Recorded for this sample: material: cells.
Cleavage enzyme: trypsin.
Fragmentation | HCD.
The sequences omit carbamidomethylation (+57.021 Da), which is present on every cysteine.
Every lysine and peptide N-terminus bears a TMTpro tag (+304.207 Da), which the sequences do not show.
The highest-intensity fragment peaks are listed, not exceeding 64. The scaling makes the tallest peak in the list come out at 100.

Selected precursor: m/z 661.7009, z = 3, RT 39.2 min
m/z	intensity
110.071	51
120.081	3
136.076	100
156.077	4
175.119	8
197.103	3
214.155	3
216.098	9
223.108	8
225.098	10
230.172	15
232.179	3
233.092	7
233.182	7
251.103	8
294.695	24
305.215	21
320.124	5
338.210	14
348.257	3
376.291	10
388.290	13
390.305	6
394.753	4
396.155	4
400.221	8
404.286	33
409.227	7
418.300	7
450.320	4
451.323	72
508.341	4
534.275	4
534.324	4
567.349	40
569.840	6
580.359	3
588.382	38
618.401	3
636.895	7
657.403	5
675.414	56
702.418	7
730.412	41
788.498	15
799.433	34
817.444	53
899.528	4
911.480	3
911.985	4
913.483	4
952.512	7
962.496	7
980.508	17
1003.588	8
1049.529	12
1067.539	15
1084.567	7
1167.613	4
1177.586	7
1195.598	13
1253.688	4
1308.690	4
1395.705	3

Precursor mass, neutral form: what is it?
The value is 1982.081 Da, the product of (m/z − 1.00728) and 3.

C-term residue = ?
Lysine [K].

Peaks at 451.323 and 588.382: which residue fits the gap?
Gap 137.059: histidine (H), residue mass 137.059.

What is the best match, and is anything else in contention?
VYYSYSQISHK
Match confidence: firm

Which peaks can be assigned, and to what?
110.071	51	immonium H
120.081	3	none
136.076	100	immonium Y
156.077	4	none
175.119	8	none
197.103	3	int(SH-28)
214.155	3	none
216.098	9	int(SQ)
223.108	8	int(YS-28)
225.098	10	int(SH)
230.172	15	none
232.179	3	none
233.092	7	int(YS-18)
233.182	7	none
251.103	8	int(YS)
294.695	24	y2^2
305.215	21	intact tag
320.124	5	none
338.210	14	y3^2
348.257	3	none
376.291	10	a1
388.290	13	none
390.305	6	none
394.753	4	y4^2
396.155	4	none
400.221	8	none
404.286	33	b1
409.227	7	none
418.300	7	none
450.320	4	none
451.323	72	y1
508.341	4	none
534.275	4	none
534.324	4	none
567.349	40	b2
569.840	6	none
580.359	3	none
588.382	38	y2
618.401	3	none
636.895	7	none
657.403	5	y3-18
675.414	56	y3
702.418	7	a3
730.412	41	b3
788.498	15	y4
799.433	34	b4-18
817.444	53	b4
899.528	4	y5-17
911.480	3	none
911.985	4	none
913.483	4	none
952.512	7	a5
962.496	7	b5-18
980.508	17	b5
1003.588	8	y6
1049.529	12	b6-18
1067.539	15	b6
1084.567	7	none
1167.613	4	a7
1177.586	7	b7-18
1195.598	13	b7
1253.688	4	y8
1308.690	4	b8
1395.705	3	b9

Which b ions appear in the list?
b1, b2, b3, b4, b5, b6, b7, b8 and b9.

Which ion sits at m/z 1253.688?
m/z 1253.688, ion y8, the last 8 residues (SYSQISHK), charge 1+.

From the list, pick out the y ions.
y1, y2, y3, y4, y6 and y8.